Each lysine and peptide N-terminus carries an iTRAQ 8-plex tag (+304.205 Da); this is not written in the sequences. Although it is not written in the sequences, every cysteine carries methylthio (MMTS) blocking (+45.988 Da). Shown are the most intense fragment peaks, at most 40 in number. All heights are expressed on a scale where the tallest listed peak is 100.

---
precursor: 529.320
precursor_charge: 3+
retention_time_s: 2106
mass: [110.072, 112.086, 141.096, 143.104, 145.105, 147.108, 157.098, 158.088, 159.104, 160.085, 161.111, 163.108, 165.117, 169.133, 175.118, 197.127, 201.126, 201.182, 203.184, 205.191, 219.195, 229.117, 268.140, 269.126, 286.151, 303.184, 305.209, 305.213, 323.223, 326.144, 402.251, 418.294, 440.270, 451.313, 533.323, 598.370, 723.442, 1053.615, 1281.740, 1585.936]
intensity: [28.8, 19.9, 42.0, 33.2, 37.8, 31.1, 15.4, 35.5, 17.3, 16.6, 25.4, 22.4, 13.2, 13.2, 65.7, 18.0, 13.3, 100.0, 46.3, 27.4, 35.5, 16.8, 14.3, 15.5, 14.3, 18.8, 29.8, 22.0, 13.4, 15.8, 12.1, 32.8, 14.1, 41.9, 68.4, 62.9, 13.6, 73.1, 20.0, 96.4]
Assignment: IDLGERPVVQR (90%)
Mods: only the fixed ones | Molecular formula: C62[13C]7H120N21[15N]O20 | Intensity explained: 37% | Bonds covered: 5 of 10 | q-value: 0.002 | Source protein: TBC1 domain family member 15 (TBC1D15, Q8TC07) | Position in protein: 303-313
Fragment matches:
R-NH3 immonium 112.09
y1 175.12
y2-NH3 286.15
intact tag 305.21
y3 402.25
b1 418.29
b2 533.32
y5 598.37
y9 1053.62
precursor 1585.94

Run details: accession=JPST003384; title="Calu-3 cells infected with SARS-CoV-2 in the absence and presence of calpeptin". Material from Homo sapiens was analysed. Digestion protease: trypsin. The experiment used TripleTOF 5600 as its mass spectrometer.